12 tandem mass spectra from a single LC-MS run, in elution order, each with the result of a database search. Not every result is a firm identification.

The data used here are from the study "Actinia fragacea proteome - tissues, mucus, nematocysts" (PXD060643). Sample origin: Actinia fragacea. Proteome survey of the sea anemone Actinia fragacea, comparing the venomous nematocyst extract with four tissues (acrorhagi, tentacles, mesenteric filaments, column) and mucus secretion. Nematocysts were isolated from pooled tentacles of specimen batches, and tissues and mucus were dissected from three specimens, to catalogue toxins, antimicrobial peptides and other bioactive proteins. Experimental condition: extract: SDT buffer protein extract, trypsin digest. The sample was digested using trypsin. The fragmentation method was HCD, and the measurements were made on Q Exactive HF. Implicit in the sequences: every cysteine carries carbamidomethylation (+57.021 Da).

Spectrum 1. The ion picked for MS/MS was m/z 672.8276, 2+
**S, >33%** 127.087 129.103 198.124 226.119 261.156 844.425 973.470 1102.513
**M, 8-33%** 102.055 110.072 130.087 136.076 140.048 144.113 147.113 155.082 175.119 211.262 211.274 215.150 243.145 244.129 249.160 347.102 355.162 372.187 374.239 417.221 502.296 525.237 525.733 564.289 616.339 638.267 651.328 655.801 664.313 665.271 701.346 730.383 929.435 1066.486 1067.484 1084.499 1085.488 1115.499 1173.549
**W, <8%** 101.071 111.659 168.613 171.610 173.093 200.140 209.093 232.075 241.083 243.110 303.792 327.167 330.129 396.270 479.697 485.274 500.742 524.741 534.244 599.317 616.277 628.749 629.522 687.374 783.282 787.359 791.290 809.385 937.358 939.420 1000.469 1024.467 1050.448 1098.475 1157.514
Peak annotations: 147.11 = y1+ +K | 261.16 = y2+ +N | 374.24 = y3+ +L | 502.30 = y4+ +Q | 616.34 = y5+ +N | 730.38 = y6+ +N | 844.43 = y7+ +N | 973.47 = y8+ +E | 1102.51 = y9+ +E | 1173.55 = y10+ +A | 243.15 = b2+ +(+43.01)-KA | 372.19 = b3+ +E | 1084.50 = b9+ | 129.10 = y1-H2O+ | 130.09 = y1-NH3+ | 244.13 = y2-NH3+ | 485.27 = y4-NH3+ | 599.32 = y5-NH3+ | 1085.49 = y9-NH3+ | 226.12 = b2-NH3+ | 355.16 = b3-NH3+ | 1066.49 = b9-H2O+ | 534.24 = b9-NH3++ | 144.11 = a1+ | 215.15 = a2+ | 664.31 = precursor-NH3++ | 243.11 = int NQ | 330.13 = int AEE | 101.07 = immonium Q | 102.06 = immonium E | 1067.48 = b9-H2O+ 13C
Match: (+43.01)-KAEENNNQLNK
Chance of being right: 0.90
Modifications: carbamylation on the N-terminus; Precursor mass error: -1.7 ppm; Bonds covered: 10 of 10; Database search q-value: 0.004; Stretches of unproven order: none

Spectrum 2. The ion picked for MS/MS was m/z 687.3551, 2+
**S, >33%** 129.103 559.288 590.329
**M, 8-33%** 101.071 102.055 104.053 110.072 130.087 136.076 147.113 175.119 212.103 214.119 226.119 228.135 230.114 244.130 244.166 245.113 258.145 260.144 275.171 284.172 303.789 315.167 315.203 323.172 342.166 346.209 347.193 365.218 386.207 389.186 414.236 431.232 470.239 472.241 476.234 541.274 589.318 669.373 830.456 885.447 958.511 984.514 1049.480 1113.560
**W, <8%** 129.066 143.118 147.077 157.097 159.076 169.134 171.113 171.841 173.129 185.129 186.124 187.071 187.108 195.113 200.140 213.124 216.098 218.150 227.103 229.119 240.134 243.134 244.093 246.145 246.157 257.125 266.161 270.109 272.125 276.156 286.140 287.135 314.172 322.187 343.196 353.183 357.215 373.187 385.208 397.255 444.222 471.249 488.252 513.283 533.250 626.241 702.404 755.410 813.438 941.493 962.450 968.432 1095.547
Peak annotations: 147.11 = y1+ +K | 284.17 = y2+ +H | 397.26 = y3+ +L | 885.45 = y7+ | 984.51 = y8+ +V | 1113.56 = y9+ +E | 260.14 = b2+ +MK | 389.19 = b3+ +E | 488.25 = b4+ +V | 129.10 = y1-H2O+ | 130.09 = y1-NH3+ | 266.16 = y2-H2O+ | 1095.55 = y9-H2O+ | 470.24 = b4-H2O+ | 102.06 = immonium E | 104.05 = immonium M | 110.07 = immonium H
Match: MKEVMLEDLHK via the M+1 peak
Chance of being right: 0.99
Modifications: none; Bonds covered: 6 of 10; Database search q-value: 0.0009; Stretches of unproven order: M1-K2, M5-D8

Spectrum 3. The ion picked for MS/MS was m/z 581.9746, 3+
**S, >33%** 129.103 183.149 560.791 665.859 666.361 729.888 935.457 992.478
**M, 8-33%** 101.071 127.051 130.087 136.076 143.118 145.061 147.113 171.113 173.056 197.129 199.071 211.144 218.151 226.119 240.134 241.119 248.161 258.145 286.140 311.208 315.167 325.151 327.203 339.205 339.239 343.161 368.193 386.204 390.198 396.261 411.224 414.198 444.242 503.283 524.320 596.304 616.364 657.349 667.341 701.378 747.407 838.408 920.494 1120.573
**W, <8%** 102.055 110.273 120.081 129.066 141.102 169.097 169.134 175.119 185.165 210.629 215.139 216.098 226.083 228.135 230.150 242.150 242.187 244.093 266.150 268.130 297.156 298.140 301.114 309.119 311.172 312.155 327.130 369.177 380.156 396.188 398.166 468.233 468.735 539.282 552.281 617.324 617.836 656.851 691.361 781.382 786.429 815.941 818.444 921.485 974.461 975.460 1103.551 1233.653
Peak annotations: 147.11 = y1+ +K | 248.16 = y2+ +T | 411.22 = y3+ +Y | 539.28 = y4+ +Q | 596.30 = y5+ +G | 667.34 = y6+ +A | 781.38 = y7+ +N | 838.41 = y8+ +G | 935.46 = y9+ +P | 468.23 = y9++ | 992.48 = y10+ +G | 1120.57 = y11+ +K | 560.79 = y11++ | 1233.65 = y12+ +I | 665.86 = y13++ +P | 701.38 = y14++ +A | 729.89 = y15++ +G | 786.43 = y16++ +L | 173.06 = b2+ +N(+0.98)G | 286.14 = b3+ +L | 343.16 = b4+ +G | 414.20 = b5+ +A | 129.10 = y1-H2O+ | 130.09 = y1-NH3+ | 230.15 = y2-H2O+ | 974.46 = y10-H2O+ | 975.46 = y10-NH3+ | 1103.55 = y11-NH3+ | 552.28 = y11-NH3++ | 656.85 = y13-H2O++ | 657.35 = y13-NH3++ | 268.13 = b3-H2O+ | 325.15 = b4-H2O+ | 396.19 = b5-H2O+ | 145.06 = a2+ | 258.15 = a3+ | 315.17 = a4+ | 386.20 = a5+ | 129.07 = int GA | 141.10 = int AP-CO | 143.12 = int GL-CO | 169.10 = int AP | 171.11 = int GL | 183.15 = int PI-CO | 211.14 = int PI | 226.12 = int GAP | 228.14 = int GLG | 242.15 = int LGA | 242.19 = int IK | 339.21 = int LGAP | 339.24 = int PIK | 396.26 = int PIKG | 101.07 = immonium Q | 136.08 = immonium Y | 468.74 = y9++ 13C | 666.36 = y13++ 13C
Match: N(+0.98)GLGAPIKGPGNAGQYTK
Chance of being right: 0.95
Modifications: deamidation on N1; Precursor mass error: +3.9 ppm; Bonds covered: 16 of 17; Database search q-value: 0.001; Stretches of unproven order: N1-G2

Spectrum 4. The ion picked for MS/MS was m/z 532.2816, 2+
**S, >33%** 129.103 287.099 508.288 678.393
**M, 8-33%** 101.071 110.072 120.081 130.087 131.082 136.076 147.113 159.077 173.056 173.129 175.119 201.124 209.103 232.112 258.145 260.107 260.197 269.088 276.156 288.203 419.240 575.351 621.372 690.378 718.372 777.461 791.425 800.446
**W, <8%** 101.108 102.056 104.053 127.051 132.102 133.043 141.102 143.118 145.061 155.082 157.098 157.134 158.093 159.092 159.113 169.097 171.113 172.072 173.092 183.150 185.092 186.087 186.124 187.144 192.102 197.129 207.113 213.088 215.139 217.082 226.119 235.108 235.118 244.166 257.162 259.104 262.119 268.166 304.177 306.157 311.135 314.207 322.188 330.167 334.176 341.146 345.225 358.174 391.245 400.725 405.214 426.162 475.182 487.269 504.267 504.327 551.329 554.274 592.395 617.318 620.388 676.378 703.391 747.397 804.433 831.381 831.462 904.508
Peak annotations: 175.12 = y1+ +R | 345.23 = y3+ +AV | 508.29 = y4+ +Y | 621.37 = y5+ +I | 678.39 = y6+ +G | 777.46 = y7+ +V | 173.06 = b2+ +N(+0.98)G | 287.10 = b3+ +N | 158.09 = y1-NH3+ | 257.16 = y2-NH3+ | 269.09 = b3-H2O+ | 426.16 = b5-NH3+ | 145.06 = a2+ | 259.10 = a3+ | 334.18 = int GIY | 405.21 = int GIYA | 136.08 = immonium Y
Match: N(+0.98)GNVGIYAVR
Chance of being right: 0.90
Not ruled out: NGN(+0.98)VGIYAVR (confidence 0.10)
Modifications: deamidation on N1; Precursor mass error: +2.7 ppm; Bonds covered: 7 of 9; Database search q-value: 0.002; Stretches of unproven order: N1-G2, A8-V9

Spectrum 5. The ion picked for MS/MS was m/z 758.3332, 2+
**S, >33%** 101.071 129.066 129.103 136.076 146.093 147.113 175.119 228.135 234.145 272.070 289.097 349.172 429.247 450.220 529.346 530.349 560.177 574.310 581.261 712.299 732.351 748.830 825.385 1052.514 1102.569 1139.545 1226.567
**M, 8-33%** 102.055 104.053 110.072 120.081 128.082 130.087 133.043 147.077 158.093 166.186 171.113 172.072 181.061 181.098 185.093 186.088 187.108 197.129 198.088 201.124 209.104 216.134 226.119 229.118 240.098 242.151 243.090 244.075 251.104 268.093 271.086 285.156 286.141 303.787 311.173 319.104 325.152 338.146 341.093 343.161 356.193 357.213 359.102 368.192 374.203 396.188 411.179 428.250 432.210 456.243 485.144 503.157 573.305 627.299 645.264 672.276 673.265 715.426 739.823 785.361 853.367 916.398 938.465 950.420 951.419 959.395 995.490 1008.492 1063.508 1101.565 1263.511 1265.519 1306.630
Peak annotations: 147.11 = y1+ +K | 234.15 = y2+ +S | 349.17 = y3+ +D | 450.22 = y4+ +T | 581.26 = y5+ +M | 712.30 = y6+ +M | 825.39 = y7+ +I | 938.47 = y8+ +I | 995.49 = y9+ +G | 1052.51 = y10+ +G | 1139.55 = y11+ +S | 1226.57 = y12+ +S | 289.10 = b2+ +QC | 129.10 = y1-H2O+ | 130.09 = y1-NH3+ | 216.13 = y2-H2O+ | 432.21 = y4-H2O+ | 271.09 = b2-H2O+ | 272.07 = b2-NH3+ | 359.10 = b3-NH3+ | 503.16 = b5-NH3+ | 560.18 = b6-NH3+ | 672.28 = b7-H2O+ | 673.27 = b7-NH3+ | 785.36 = b8-H2O+ | 916.40 = b9-H2O+ | 1263.51 = b12-H2O+ | 101.07 = a1+ | 748.83 = precursor-H2O++ | 228.14 = int GGI | 104.05 = immonium M | 133.04 = immonium C(cam)
Match: QCSSGGIIMMTDSK via the M+1 peak
Chance of being right: 0.90
Modifications: only the fixed ones; Bonds covered: 12 of 13; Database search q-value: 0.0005; Stretches of unproven order: Q1-C2

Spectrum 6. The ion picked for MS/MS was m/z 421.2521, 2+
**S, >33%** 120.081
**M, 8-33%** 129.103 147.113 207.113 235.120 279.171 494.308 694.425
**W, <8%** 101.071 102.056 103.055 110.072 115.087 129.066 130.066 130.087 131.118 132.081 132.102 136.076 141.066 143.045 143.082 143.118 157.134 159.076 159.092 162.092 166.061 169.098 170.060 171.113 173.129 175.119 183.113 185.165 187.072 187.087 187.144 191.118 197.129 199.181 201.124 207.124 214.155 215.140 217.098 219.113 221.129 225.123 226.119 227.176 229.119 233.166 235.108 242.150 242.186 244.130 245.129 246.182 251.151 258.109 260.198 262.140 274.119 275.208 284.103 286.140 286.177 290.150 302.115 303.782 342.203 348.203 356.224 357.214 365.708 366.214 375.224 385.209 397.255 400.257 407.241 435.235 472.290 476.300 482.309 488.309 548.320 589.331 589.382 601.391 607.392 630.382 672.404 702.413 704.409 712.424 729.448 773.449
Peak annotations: 147.11 = y1+ +K | 260.20 = y2+ +L | 397.26 = y3+ +H | 494.31 = y4+ +P | 607.39 = y5+ +L | 694.43 = y6+ +S | 235.11 = b2+ +FS | 129.10 = y1-H2O+ | 130.09 = y1-NH3+ | 242.19 = y2-H2O+ | 476.30 = y4-H2O+ | 217.10 = b2-H2O+ | 207.11 = a2+ | 173.13 = int SL-CO | 183.11 = int SL-H2O | 201.12 = int SL | 207.12 = int PH-CO | 235.12 = int PH | 251.15 = int HL | 348.20 = int LPH | 435.24 = int SLPH | 110.07 = immonium H | 120.08 = immonium F
Match: FSLPHLK
Chance of being right: 0.99
Modifications: none; Precursor mass error: +4.6 ppm; Bonds covered: 6 of 6; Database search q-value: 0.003; Stretches of unproven order: none

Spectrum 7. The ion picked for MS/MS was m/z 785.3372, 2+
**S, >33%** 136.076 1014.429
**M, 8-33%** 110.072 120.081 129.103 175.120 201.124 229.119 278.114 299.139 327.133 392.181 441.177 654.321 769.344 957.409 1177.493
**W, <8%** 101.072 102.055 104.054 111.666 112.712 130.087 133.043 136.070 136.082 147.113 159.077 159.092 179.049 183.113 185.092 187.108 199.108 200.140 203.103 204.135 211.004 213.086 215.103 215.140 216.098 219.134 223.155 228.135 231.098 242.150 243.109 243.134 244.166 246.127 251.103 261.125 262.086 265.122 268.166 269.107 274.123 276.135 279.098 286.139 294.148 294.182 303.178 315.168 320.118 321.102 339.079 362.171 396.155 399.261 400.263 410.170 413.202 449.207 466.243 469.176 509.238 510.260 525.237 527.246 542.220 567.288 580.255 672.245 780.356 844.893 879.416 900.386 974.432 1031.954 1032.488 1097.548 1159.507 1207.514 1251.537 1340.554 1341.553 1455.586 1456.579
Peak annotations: 175.12 = y1+ +R | 303.18 = y2+ +Q | 466.24 = y3+ +Y | 567.29 = y4+ +T | 654.32 = y5+ +S | 769.34 = y6+ +D | 900.39 = y7+ +M | 957.41 = y8+ +G | 1014.43 = y9+ +G | 1177.49 = y10+ +Y | 1340.55 = y11+ +Y | 1455.59 = y12+ +D | 229.12 = b2+ +ID | 392.18 = b3+ +Y | 201.12 = a2+ | 251.10 = int DY-CO | 278.11 = int YGG | 279.10 = int DY | 299.14 = int YY-CO | 327.13 = int YY | 441.18 = int YYGG | 101.07 = immonium Q | 104.05 = immonium M | 136.08 = immonium Y | 1341.55 = y11+ 13C | 1456.58 = y12+ 13C
Match: IDYYGGMDSTYQR via the M+1 peak
Chance of being right: 0.99
Modifications: none; Bonds covered: 12 of 12; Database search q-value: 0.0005; Stretches of unproven order: none

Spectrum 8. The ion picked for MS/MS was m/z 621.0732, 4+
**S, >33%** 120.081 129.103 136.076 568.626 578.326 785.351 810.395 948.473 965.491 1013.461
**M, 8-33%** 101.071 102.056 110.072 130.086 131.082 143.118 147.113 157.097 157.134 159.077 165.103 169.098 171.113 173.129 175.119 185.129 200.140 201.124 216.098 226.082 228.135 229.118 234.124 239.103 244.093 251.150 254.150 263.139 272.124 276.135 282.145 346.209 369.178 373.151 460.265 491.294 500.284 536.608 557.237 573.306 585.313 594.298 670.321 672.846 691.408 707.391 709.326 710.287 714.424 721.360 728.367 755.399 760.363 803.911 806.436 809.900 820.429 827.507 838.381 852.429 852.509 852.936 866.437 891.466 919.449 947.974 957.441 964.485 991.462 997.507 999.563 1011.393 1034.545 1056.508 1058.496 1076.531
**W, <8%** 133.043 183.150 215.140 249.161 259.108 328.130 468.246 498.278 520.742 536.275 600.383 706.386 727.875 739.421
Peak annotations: 147.11 = y1+ +K | 760.36 = y13++ | 809.90 = y14++ +V | 866.44 = y15++ +I | 947.97 = y16++ +Y | 997.51 = y17++ +V | 157.10 = b2+ +VG | 272.12 = b3+ +D | 130.09 = y1-NH3+ | 594.30 = y10-NH3++ | 468.25 = b5-H2O+ | 129.10 = a2+ | 101.07 = immonium Q | 102.06 = immonium E | 136.08 = immonium Y | 810.40 = y14++ 13C | 948.47 = y16++ 13C
Match: VGDLTVYIVGEEQKSEDKENVK via the M+2 peak
Chance of being right: 0.90
Modifications: none; Bonds covered: 8 of 21; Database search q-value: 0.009; Stretches of unproven order: V1-G2, L4-T5, G10-V21

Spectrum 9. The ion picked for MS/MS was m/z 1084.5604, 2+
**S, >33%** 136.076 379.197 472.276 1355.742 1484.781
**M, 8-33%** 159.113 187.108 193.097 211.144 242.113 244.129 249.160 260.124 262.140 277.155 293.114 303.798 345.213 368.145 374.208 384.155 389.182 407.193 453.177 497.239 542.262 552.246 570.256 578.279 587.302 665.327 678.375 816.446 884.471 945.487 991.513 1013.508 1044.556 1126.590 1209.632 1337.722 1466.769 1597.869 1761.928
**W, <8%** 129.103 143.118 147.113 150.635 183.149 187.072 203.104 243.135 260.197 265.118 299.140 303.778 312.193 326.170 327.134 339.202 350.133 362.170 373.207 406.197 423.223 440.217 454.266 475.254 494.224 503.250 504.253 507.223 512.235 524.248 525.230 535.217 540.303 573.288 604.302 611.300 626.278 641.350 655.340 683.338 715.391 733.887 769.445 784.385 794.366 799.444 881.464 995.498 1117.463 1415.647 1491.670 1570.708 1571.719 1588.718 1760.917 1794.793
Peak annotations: 147.11 = y1+ +K | 262.14 = y2+ +D | 472.28 = y4+ +PL | 587.30 = y5+ +D | 816.45 = y7+ +TK | 945.49 = y8+ +E | 1044.56 = y9+ +V | 1355.74 = y12+ +PTI | 678.38 = y12++ | 1484.78 = y13+ +E | 1597.87 = y14+ +I | 799.44 = y14++ | 1760.92 = y15+ +Y | 187.11 = b2+ +SV | 244.13 = b3+ +G | 407.19 = b4+ +Y | 570.26 = b5+ +Y | 683.34 = b6+ +I | 129.10 = y1-H2O+ | 454.27 = y4-H2O+ | 1337.72 = y12-H2O+ | 1466.77 = y13-H2O+ | 733.89 = y13-H2O++ | 389.18 = b4-H2O+ | 552.25 = b5-H2O+ | 665.33 = b6-H2O+ | 794.37 = b7-H2O+ | 159.11 = a2+ | 379.20 = a4+ | 542.26 = a5+ | 655.34 = a6+ | 183.15 = int PL-CO | 211.14 = int PL | 243.14 = int IE | 249.16 = int YI-CO | 277.16 = int YI | 299.14 = int YY-CO | 312.19 = int PTI | 326.17 = int DPL | 327.13 = int YY | 384.16 = int GYY | 406.20 = int YIE | 440.22 = int YYI | 497.24 = int GYYI | 503.25 = int YIEP | 540.30 = int PTIVE | 641.35 = int PTIVET | 136.08 = immonium Y | 504.25 = int YIEP 13C | 1761.93 = y15+ 13C
Match: SVGYYIEPTIVETKDPLDK via the M+1 peak
Chance of being right: 0.99
Modifications: none; Bonds covered: 13 of 18; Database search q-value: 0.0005; Stretches of unproven order: S1-V2, P8-I10, T13-K14, P16-L17

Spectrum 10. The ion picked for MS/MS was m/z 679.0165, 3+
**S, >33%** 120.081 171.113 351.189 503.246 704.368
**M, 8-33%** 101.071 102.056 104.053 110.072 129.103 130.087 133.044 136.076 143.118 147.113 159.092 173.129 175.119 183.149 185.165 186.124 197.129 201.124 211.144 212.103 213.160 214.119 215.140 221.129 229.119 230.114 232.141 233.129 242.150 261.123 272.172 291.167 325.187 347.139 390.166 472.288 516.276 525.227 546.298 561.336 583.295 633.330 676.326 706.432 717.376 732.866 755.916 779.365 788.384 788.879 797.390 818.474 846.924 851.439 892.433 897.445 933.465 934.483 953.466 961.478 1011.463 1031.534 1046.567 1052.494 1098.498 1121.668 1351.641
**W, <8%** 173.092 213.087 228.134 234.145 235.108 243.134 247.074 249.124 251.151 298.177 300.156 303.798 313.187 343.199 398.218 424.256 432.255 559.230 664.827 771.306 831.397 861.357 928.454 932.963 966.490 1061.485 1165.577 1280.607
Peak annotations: nothing assigned
Match: no confident match

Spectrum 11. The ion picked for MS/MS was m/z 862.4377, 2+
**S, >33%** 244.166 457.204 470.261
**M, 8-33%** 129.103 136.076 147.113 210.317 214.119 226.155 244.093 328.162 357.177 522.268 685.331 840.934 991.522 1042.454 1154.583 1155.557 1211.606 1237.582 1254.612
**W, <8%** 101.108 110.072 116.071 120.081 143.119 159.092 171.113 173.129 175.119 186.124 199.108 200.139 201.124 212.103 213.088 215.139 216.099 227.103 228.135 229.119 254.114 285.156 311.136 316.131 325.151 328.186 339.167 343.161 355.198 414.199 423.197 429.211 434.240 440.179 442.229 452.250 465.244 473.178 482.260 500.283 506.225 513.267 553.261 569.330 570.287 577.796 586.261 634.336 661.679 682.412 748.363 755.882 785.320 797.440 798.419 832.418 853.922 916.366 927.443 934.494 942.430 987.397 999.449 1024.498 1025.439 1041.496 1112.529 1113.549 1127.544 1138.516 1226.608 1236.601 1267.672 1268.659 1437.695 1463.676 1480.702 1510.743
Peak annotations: 147.11 = y1+ +K | 244.17 = y2+ +P | 470.26 = y4+ +PE | 569.33 = y5+ +V | 682.41 = y6+ +L | 797.44 = y7+ +D | 934.49 = y8+ +H | 991.52 = y9+ +G | 1154.58 = y10+ +Y | 577.80 = y10++ | 1267.67 = y11+ +L | 634.34 = y11++ | 1510.74 = y13+ +NE | 755.88 = y13++ | 214.12 = b2+ +(+43.01)-GL | 328.16 = b3+ +N | 457.20 = b4+ +E | 570.29 = b5+ +L | 1042.45 = b9+ | 1254.61 = b11+ +LV | 1480.70 = b13+ +PE | 129.10 = y1-H2O+ | 226.16 = y2-H2O+ | 355.20 = y3-H2O+ | 452.25 = y4-H2O+ | 311.14 = b3-NH3+ | 440.18 = b4-NH3+ | 553.26 = b5-NH3+ | 1025.44 = b9-NH3+ | 1138.52 = b10-NH3+ | 1236.60 = b11-H2O+ | 1237.58 = b11-NH3+ | 1463.68 = b13-NH3+ | 186.12 = a2+ | 429.21 = a4+ | 853.92 = precursor-NH3++ | 199.11 = int PE-CO | 200.14 = int LN-CO | 201.12 = int DL-CO | 216.10 = int NE-CO | 227.10 = int PE | 228.14 = int LN | 229.12 = int DL | 244.09 = int NE | 328.19 = int DLV | 339.17 = int LNE-H2O | 357.18 = int LNE | 423.20 = int GHDL | 465.24 = int HDLV | 473.18 = int YGHD | 101.11 = immonium K | 110.07 = immonium H | 136.08 = immonium Y
Match: (+43.01)-GLNELYGHDLVPEPK
Chance of being right: 0.75
Not ruled out: something else (confidence 0.25)

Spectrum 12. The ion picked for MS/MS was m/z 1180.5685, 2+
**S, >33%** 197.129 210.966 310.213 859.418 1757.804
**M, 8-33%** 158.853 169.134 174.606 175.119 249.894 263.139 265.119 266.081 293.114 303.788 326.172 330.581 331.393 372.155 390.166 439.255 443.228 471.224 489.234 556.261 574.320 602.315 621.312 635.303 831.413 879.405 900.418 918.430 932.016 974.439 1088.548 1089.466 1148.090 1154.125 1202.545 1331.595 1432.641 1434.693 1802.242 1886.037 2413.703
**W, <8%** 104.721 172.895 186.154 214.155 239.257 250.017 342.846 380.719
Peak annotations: 175.12 = y1+ +R | 859.42 = y7+ | 974.44 = y8+ +D | 1089.47 = y9+ +D | 1202.55 = y10+ +I | 1331.60 = y11+ +E | 1432.64 = y12+ +T | 1757.80 = y15+ +PEV | 879.41 = y15++ | 293.11 = b2+ +EY | 390.17 = b3+ +P | 489.23 = b4+ +V | 602.32 = b5+ +L | 372.16 = b3-H2O+ | 471.22 = b4-H2O+ | 265.12 = a2+ | 574.32 = a5+ | 169.13 = int PV-CO | 197.13 = int PV | 310.21 = int PVL | 326.17 = int PEV | 439.26 = int VLPE | 556.26 = int PEVTE
Match: EYPVLPEVTEIDDPTVEEER via the M+1 peak
Chance of being right: 0.99
Modifications: none; Bonds covered: 11 of 19; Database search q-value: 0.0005; Stretches of unproven order: E1-Y2, P6-V8, P14-E19